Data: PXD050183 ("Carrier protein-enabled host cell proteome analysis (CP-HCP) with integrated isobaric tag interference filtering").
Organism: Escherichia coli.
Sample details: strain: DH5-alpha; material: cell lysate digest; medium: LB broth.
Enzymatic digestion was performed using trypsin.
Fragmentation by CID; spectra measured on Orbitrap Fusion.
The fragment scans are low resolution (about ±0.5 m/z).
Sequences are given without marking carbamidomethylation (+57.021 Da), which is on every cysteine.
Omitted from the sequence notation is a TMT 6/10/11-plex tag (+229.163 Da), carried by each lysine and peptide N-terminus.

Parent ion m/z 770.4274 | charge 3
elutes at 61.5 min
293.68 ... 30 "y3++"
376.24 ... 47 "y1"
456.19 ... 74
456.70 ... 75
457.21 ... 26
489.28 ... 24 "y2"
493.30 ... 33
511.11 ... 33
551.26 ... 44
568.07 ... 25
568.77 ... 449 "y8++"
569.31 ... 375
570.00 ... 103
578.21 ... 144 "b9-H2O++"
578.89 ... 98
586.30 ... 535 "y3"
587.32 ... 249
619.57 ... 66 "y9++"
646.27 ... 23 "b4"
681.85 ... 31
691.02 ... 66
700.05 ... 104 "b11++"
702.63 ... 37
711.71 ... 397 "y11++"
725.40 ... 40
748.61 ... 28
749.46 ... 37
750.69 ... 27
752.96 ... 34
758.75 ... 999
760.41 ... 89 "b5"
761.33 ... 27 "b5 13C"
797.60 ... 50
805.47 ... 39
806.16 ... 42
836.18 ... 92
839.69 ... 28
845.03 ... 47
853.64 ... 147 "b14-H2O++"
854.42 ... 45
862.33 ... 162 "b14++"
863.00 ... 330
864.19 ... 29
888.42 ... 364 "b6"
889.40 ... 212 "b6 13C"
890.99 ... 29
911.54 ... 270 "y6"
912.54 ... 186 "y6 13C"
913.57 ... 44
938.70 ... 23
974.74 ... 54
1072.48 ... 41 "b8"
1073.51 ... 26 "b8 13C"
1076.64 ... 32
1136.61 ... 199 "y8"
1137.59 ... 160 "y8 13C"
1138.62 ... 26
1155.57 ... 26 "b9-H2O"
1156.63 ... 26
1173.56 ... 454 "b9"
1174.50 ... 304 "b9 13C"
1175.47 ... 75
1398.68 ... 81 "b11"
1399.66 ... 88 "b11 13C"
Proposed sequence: GDMLNQPSTPQPDIPLK (0.99)
Monoisotopic mass: 2308.2503 Da; Error: +4.4 ppm; Bonds covered: 9 of 16; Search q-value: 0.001; Protein match: Uncharacterized protein YhhA (yhhA, P0ADX7); Measured neutral mass: 2308.260 Da; Cleavage: one end was not made by the enzyme; Order not fixed by the main ion series: G1-L4, P7-S8, P10-Q11, P12-I14